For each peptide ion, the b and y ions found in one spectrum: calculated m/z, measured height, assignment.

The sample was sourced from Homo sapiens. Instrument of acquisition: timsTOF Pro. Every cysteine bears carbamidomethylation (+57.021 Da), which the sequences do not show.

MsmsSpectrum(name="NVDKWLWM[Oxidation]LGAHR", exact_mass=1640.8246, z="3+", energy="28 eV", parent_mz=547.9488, mzs=np.array([440.236,500.263,553.320,630.316,643.320,714.864,756.404,764.398,886.435,942.483,1089.519]), intensities=np.array([56.0,63.1,92.9,100.0,51.2,61.9,50.0,71.4,41.7,59.5,13.1]), assignment=["y4","y8(2+)","y5","b10(2+)","b5","y11(2+)","b6","y12(2+)","y7","b7","b8"])

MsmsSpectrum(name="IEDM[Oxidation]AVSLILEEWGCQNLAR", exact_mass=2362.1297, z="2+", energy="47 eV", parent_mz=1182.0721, mzs=np.array([246.156,473.283,576.233,601.342,675.302,761.372,762.334,818.394,875.418,988.502,1004.473,1101.586,1133.516,1230.629,1262.558,1375.642,1488.726]), intensities=np.array([73.9,63.6,80.7,27.3,14.8,28.4,53.4,61.4,58.0,100.0,58.0,47.7,37.5,35.2,26.1,59.1,46.6]), assignment=["y2","y4","b5","y5","b6","y6","b7","y7","b8","b9","y8","b10","y9","b11","y10","y11","y12"])

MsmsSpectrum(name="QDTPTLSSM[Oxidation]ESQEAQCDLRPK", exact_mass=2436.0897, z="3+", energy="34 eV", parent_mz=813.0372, mzs=np.array([244.166,543.241,558.777,628.378,666.322,947.935,998.459,1097.473,1097.509,1116.547,1145.999,1155.023]), intensities=np.array([100.0,52.8,45.4,37.0,12.0,52.8,76.9,76.9,60.2,36.1,43.5,69.4]), assignment=["y2","b5","y9(2+)","y5","y11(2+)","y16(2+)","y17(2+)","b19(2+)","y19(2+)","y9","b20(2+)","y20(2+)"])

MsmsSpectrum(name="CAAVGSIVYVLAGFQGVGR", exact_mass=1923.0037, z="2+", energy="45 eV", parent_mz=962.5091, mzs=np.array([232.075,303.112,331.209,388.230,402.181,459.202,516.289,546.234,659.318,663.357,720.379,758.387,791.416,904.500,921.450,1003.568,1020.518,1133.602,1166.632,1204.639,1265.700,1378.784,1465.816,1522.838]), intensities=np.array([24.0,100.0,18.1,30.4,67.2,16.4,36.3,33.9,38.0,42.1,73.1,52.1,60.8,25.1,19.3,35.7,46.2,5.8,61.4,5.8,35.7,7.0,16.4,12.3]), assignment=["b2","b3","y3","y4","b4","b5","y5","b6","b7","y6","y7","b8","y8","y9","b9","y10","b10","b11","y11","b12","y12","y13","y14","y15"])

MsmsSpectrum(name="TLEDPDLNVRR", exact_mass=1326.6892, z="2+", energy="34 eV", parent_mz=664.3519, mzs=np.array([215.139,331.220,344.182,430.288,459.209,556.261,657.415,671.288,772.442,784.372,869.495,898.415,984.522,997.484,1113.565,1153.585]), intensities=np.array([77.2,26.8,63.4,34.2,56.9,9.8,100.0,30.9,52.1,63.4,10.6,8.1,35.8,36.6,49.6,8.1]), assignment=["b2","y2","b3","y3","b4","b5","y5","b6","y6","b7","y7","b8","y8","b9","y9","b10"])

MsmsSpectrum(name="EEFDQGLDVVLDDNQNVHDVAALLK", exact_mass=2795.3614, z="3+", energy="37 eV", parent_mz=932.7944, mzs=np.array([259.092,260.197,373.281,406.161,649.246,776.392,819.352,832.934,882.468,932.002,934.379,989.516,1046.058,1074.568,1079.621,1132.516,1138.598]), intensities=np.array([53.1,10.2,29.6,34.7,44.9,41.8,27.5,100.0,60.2,42.8,25.5,39.8,12.2,82.7,42.8,51.0,47.9]), assignment=["b2","y2","y3","b3","b5","y14(2+)","b7","y15(2+)","y16(2+)","y17(2+)","b8","y18(2+)","y19(2+)","y20(2+)","y10","b10","y21(2+)"])

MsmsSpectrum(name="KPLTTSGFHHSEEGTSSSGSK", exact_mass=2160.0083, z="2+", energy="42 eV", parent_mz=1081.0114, mzs=np.array([378.198,541.334,628.366,685.388,832.456,839.374,968.417,1055.449,1106.574,1192.508,1329.567]), intensities=np.array([52.4,100.0,18.0,16.4,57.4,19.7,68.8,45.9,18.0,42.6,42.6]), assignment=["y4","b5","b6","b7","b8","y9","y10","y11","b10","y12","y13"])

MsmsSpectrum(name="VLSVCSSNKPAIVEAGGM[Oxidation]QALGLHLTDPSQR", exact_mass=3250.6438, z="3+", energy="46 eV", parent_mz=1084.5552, mzs=np.array([300.192,352.172,487.262,488.250,559.291,572.295,602.289,618.838,703.337,733.355,816.421,820.415,948.965,953.480,975.493,1008.498,1090.560,1093.551,1123.585,1139.086,1150.093,1236.670,1256.667,1260.155,1303.671,1347.187,1383.202]), intensities=np.array([35.2,44.1,100.0,44.1,25.5,40.7,39.3,30.3,25.5,15.2,41.4,6.9,59.3,20.7,51.0,44.1,47.6,13.8,53.8,26.9,8.3,6.9,29.0,35.9,30.3,31.0,34.5]), assignment=["b3","y6(2+)","y4","b9(2+)","b5","b11(2+)","y5","y11(2+)","y6","b7","y7","y15(2+)","y18(2+)","y8","b9","b20(2+)","y21(2+)","b22(2+)","y10","y22(2+)","b23(2+)","y11","b12","y24(2+)","y25(2+)","y26(2+)","b27(2+)"])

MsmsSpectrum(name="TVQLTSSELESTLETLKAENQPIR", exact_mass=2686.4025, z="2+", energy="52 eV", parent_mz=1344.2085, mzs=np.array([385.256,513.314,756.400,827.437,955.532,1088.547,1298.706,1411.790]), intensities=np.array([87.7,100.0,83.7,28.6,59.2,20.4,91.8,87.7]), assignment=["y3","y4","y6","y7","y8","b10","y11","y12"])

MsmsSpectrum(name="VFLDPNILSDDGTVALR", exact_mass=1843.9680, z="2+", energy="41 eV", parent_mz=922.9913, mzs=np.array([247.144,288.203,359.240,360.228,458.309,475.255,559.356,572.308,616.378,686.351,731.405,799.435,846.432,912.519,933.464,1046.548,1114.578,1159.632,1273.675,1370.727,1387.674,1485.754,1486.742,1598.838]), intensities=np.array([100.0,42.0,42.7,30.1,67.8,79.0,24.5,15.4,37.1,38.5,57.3,37.8,33.6,39.2,63.6,56.0,19.6,16.1,27.3,49.7,25.2,19.6,21.0,15.4]), assignment=["b2","y2","y3","b3","y4","b4","y5","b5","y6","b6","y7","b7","y8","b8","y9","y10","b10","y11","y12","y13","b13","y14","b14","y15"])

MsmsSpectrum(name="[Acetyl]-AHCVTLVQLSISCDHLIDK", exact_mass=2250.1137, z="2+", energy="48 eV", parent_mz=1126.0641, mzs=np.array([411.145,488.308,510.213,611.261,625.367,724.345,823.413,900.424,951.472,987.456,1064.556,1100.541,1187.573,1300.657,1428.715]), intensities=np.array([38.8,29.8,37.2,48.8,100.0,54.5,50.4,19.8,61.1,18.2,9.1,31.4,10.7,43.0,23.1]), assignment=["b3","y4","b4","b5","y5","b6","b7","y7","b8","y8","b9","y9","y10","y11","y12"])

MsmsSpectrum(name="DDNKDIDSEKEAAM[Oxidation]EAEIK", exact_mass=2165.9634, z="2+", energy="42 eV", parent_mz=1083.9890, mzs=np.array([345.104,460.277,473.199,588.226,701.310,816.337,878.429,1007.471,1032.412,1135.566,1160.507,1289.549]), intensities=np.array([26.1,100.0,71.6,65.9,15.9,14.8,47.7,39.8,55.7,63.6,62.5,46.6]), assignment=["b3","y4","b4","b5","b6","b7","y8","y9","b9","y10","b10","b11"])

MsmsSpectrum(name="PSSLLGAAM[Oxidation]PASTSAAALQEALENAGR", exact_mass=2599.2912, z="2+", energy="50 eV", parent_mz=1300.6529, mzs=np.array([303.178,385.208,417.220,498.292,626.351,697.388,730.384,844.423,859.427,987.485,1099.545,1100.569,1171.607,1200.593,1313.681]), intensities=np.array([81.0,38.0,36.4,38.0,34.7,100.0,47.1,17.4,26.4,19.0,19.8,58.7,22.3,38.0,47.1]), assignment=["y3","b4","y4","b5","b7","b8","y7","b9","y8","y9","b12","y10","y11","b13","y13"])

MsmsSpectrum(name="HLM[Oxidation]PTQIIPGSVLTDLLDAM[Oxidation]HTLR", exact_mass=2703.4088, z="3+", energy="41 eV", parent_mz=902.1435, mzs=np.array([251.150,288.203,389.251,398.186,430.208,475.760,486.750,526.310,543.292,596.313,645.847,673.345,702.389,707.872,724.345,744.382,752.913,757.406,837.429,859.409,877.959,923.511,934.501,950.513,972.493,991.043,1085.577,1154.122,1200.604,1290.688,1301.652]), intensities=np.array([46.9,42.7,32.2,17.5,71.3,42.0,100.0,32.9,21.7,51.0,57.3,23.8,32.2,64.4,37.1,28.7,40.6,33.6,65.7,36.4,43.4,40.6,51.0,46.1,20.3,16.1,41.3,37.1,15.4,27.3,17.5]), assignment=["b2","y2","y3","b3","y7(2+)","b8(2+)","y8(2+)","y4","y9(2+)","b11(2+)","b12(2+)","y5","b13(2+)","y12(2+)","b6","y6","b14(2+)","y13(2+)","b7","y7","y16(2+)","b17(2+)","y17(2+)","b8","y8","y18(2+)","y9","y21(2+)","y10","b12","y11"])